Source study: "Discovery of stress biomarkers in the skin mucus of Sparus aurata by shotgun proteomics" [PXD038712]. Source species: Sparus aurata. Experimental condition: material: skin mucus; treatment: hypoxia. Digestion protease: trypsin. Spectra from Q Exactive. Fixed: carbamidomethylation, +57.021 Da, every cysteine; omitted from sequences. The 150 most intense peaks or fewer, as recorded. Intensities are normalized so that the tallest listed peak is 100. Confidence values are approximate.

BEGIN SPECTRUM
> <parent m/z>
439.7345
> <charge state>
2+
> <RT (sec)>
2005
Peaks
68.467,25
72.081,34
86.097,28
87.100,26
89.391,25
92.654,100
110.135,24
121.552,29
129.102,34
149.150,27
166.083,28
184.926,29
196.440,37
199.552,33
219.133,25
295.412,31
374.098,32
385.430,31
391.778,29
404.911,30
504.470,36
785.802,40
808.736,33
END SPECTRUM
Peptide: KTFGEPSL 60%
Neutral mass: 877.454 Da
Explained peaks:
| m/z | ion |
|---|---|
| 86.097 | imm(L/I) |
| 219.133 | y2 |